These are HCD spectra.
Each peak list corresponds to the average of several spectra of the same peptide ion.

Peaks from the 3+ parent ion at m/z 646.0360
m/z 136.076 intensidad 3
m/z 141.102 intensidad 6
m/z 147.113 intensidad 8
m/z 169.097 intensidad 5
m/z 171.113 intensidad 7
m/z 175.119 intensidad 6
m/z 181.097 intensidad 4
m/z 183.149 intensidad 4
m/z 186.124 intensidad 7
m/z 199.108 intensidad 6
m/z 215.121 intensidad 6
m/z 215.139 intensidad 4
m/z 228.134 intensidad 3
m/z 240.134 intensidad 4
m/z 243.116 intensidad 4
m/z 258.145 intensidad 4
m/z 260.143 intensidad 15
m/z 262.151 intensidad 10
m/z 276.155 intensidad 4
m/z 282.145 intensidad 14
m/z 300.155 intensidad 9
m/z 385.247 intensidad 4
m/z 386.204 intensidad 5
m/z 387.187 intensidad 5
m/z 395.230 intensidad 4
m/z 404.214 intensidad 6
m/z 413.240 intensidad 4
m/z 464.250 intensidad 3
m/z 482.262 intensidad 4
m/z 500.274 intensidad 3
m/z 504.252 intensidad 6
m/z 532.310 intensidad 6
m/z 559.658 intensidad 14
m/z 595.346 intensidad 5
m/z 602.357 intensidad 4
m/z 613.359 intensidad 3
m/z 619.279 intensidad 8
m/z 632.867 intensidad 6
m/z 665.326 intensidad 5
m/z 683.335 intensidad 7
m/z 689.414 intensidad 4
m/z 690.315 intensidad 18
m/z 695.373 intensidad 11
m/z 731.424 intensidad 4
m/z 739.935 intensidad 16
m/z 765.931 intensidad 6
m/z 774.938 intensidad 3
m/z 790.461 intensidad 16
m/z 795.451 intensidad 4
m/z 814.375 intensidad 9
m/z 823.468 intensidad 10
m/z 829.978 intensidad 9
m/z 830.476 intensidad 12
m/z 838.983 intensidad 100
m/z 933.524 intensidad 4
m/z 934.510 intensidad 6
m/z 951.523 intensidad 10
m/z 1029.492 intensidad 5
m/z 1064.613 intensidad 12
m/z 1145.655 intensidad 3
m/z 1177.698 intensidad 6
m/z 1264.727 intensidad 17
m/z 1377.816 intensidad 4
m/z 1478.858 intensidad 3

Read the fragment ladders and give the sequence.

From precursor m/z 646.0360 and charge 3+, the neutral mass comes to 1935.086 Da.

We read the y series from the C-terminus, starting from water plus a proton (19.018):
y1 147.113: +128.095 = K
y2 276.155: +129.042 = E
y3 404.214: +128.059 = Q
y4 532.310: +128.096 = K
y5 695.373: +163.063 = Y
y6 823.468: +128.095 = K
y7 951.523: +128.055 = Q
y8 1064.613: +113.090 = L/I
y9 1177.698: +113.085 = L/I
y10 1264.727: +87.029 = S
y11 1377.816: +113.089 = L/I
y12 1478.858: +101.042 = T
From the final y ion to the full peptide (MH+): 457.24 = an unassigned stretch

Partial sequence: <457.24>TLSLLQKYKQEK. Each L may be isoleucine.

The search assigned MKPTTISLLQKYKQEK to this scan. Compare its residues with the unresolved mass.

MKPT accounts for the 457.24 gap (calc. 457.236).
The whole peptide comes to 1935.086 Da, against 1935.086 measured.

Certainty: secure, 99%
Assignments: 147.113 (y(1)) | 276.155 (y(2)) | 404.214 (y(3)) | 532.310 (y(4)) | 695.373 (y(5)) | 823.468 (y(6)) | 951.523 (y(7)) | 1064.613 (y(8)) | 1177.698 (y(9)) | 1264.727 (y(10)) | 632.867 (y(10)++) | 1377.816 (y(11)) | 689.414 (y(11)++) | 1478.858 (y(12)) | 739.935 (y(12)++) | 790.461 (y(13)++) | 838.983 (y(14)++) | 559.658 (y(14)+++) | 602.357 (y(15)+++) | 260.143 (b(2)) | 258.145 (y(2)-H2O) | 386.204 (y(3)-H2O) | 387.187 (y(3)-NH3) | 933.524 (y(7)-H2O) | 731.424 (y(12)-NH3++) | 829.978 (y(14)-H2O++) | 830.476 (y(14)-NH3++) | 243.116 (b(2)-NH3) | 171.113 (int PT-CO) | 181.097 (int PT-H2O) | 199.108 (int PT) | 215.139 (int TI) | 282.145 (int PTT-H2O) | 300.155 (int PTT) | 413.240 (int PTTI) | 500.274 (int PTTIS) | 613.359 (int PTTISL) | 136.076 (Imm-Y)